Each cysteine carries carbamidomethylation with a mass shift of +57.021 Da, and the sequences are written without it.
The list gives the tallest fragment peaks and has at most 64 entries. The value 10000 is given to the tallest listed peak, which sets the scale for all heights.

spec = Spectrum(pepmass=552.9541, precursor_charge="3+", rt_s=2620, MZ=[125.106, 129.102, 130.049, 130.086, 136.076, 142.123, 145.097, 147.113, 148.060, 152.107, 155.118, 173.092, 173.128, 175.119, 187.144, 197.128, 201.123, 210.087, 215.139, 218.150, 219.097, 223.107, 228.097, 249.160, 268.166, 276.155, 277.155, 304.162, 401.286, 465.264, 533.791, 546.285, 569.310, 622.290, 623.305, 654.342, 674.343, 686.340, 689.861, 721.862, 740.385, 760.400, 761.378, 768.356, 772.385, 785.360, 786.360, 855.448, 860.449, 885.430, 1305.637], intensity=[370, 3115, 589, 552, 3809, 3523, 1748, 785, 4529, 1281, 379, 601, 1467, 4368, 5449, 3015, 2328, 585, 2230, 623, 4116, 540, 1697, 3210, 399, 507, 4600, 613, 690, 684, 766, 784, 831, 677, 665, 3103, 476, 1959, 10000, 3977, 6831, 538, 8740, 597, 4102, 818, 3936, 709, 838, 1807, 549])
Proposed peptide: ITASM(+15.99)AHNREELLR [0.99]
Modified residues: oxidation on M5
Formula: C68H117N23O23S
Precursor error: -0.5 ppm
Cleavages seen: 8 of 13
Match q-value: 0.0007
Precursor neutral mass: 1655.840 Da
Ion assignments: y1 +R = 175.12, y3 +LL = 401.29, y7 2+ = 465.26, y8 2+ +H = 533.79, y9 2+ +A = 569.31, y11 2+ +SM(+15.99) = 686.34, y12 2+ +A = 721.86, y13 2+ +T = 772.39, b2 +IT = 215.14, y11-CH4SO 2+ = 654.34, y12-CH4SO 2+ = 689.86, y13-CH4SO 2+ = 740.39, b2-H2O = 197.13, b3-H2O = 268.17, a2 = 187.14

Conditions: The peptides come from proteins digested with trypsin. Run on Q Exactive Plus.